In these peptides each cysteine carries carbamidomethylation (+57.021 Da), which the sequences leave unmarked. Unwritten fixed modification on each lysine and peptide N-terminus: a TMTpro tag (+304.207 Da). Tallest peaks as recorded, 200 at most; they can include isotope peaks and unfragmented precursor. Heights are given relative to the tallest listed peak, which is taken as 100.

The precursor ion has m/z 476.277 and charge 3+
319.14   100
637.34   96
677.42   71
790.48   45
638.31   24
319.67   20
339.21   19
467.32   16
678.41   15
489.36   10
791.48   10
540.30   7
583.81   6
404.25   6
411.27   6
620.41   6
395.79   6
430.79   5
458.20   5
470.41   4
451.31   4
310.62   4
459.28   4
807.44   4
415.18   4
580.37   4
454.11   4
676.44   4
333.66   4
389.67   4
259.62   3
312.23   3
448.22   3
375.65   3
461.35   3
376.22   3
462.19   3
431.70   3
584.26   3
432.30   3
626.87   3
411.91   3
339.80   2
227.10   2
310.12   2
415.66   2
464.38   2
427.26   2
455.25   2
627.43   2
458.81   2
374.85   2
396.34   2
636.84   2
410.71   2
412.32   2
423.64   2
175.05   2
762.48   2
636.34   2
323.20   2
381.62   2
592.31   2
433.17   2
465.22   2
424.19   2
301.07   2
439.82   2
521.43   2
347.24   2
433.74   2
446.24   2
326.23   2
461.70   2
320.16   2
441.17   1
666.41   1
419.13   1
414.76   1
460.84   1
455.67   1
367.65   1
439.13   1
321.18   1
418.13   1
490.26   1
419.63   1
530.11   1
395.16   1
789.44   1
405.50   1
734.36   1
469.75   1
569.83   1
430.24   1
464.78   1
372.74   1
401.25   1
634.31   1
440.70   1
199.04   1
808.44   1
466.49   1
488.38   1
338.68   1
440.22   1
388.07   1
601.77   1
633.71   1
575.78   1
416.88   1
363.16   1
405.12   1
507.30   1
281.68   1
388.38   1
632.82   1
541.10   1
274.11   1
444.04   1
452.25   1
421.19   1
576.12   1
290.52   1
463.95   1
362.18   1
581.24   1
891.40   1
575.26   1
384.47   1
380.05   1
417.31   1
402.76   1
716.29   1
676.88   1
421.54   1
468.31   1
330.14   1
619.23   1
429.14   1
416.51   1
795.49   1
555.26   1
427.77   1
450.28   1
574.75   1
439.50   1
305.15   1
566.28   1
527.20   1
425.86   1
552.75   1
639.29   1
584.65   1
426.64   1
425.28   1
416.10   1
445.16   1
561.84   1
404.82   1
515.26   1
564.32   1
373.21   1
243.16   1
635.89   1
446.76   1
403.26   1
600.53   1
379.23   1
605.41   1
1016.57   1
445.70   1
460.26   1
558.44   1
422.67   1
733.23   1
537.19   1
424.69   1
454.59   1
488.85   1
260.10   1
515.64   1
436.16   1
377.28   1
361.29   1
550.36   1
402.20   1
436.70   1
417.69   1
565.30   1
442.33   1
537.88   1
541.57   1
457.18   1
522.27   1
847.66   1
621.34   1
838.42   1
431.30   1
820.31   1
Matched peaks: 312.23 (y2 +HR), 411.27 (y3 +V), 540.30 (y4 +E), 637.34 (y5 +P), 319.14 (y5++), 375.65 (y6++ +L), 807.44 (y7 +G), 404.25 (y7++), 376.22 (b1 +A), 489.36 (b2 +L), 620.41 (b3 +M), 677.42 (b4 +G), 339.21 (b4++), 790.48 (b5 +L), 626.87 (b9++), 377.28 (b1 isotope), 490.26 (b2 isotope), 541.10 (y4 isotope), 621.34 (b3 isotope), 638.31 (y5 isotope), 678.41 (b4 isotope), 791.48 (b5 isotope), 808.44 (y7 isotope)
Suggested sequence: ALMGLPEVHR
Conf.: firm
PTMs: only the fixed ones
Molecular formula: C57[13C]7H108N16[15N]2O16S
Monoisotopic mass: 1425.8087 Da
Backbone bonds with an ion: 9 of 9
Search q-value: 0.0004
From protein: Molybdopterin molybdenumtransferase (KY5_3382c, A0A291Q9C8)
Protein positions: 363-372
Taxon: Streptomyces formicae
Order taken from the database: none

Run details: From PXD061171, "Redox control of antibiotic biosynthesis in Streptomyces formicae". The sample derives from Streptomyces formicae. Sample details: material: whole-cell biomass; medium: SFM agar; time: 5 days growth. Protein digestion was performed with trypsin. Acquired on Orbitrap Eclipse with CID. MS2 resolution: low (0.5 m/z tolerance).